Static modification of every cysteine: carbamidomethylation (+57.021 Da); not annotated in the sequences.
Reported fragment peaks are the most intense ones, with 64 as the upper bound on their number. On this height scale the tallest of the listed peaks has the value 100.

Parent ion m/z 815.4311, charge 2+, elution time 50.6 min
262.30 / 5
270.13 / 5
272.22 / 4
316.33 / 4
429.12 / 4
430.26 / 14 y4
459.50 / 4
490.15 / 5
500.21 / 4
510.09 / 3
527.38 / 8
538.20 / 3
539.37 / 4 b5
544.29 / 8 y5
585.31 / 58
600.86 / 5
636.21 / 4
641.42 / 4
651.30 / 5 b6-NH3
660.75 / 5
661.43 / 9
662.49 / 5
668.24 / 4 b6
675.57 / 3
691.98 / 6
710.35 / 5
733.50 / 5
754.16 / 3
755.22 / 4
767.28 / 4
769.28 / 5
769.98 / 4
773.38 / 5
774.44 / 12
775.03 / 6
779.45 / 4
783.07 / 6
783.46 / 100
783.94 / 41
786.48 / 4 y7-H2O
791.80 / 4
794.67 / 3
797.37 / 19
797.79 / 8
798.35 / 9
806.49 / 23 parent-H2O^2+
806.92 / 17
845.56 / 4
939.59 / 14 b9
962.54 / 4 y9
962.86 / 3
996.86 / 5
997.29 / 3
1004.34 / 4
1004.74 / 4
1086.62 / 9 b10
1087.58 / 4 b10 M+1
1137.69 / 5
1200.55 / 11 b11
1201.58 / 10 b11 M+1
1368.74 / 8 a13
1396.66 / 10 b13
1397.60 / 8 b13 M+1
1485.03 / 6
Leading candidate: RPITAESAIM(ox)NPVSK
Match confidence: very high
PTMs: oxidation on M10
Formula: C69H120N20O23S
Error: -4.9 ppm
Intensity explained: 23%
Taxon: Prymnesium parvum
Observed mass: 1628.848 Da
Residues whose order the peaks leave open: R1-A5, S7-I9, P12-V13, S14-K15

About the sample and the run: The sample comes from Prymnesium parvum. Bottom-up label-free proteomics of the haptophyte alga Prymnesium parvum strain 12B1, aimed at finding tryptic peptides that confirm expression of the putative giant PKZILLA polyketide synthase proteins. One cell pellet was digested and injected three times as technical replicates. Sample details: strain: 12B1; material: lyophilized cell pellet; extract: tryptic peptides (urea/SDS lysate). The proteins had been digested by trypsin. MS2 spectra: CID, acquired on Orbitrap Fusion. Fragment tolerance: 0.5 m/z.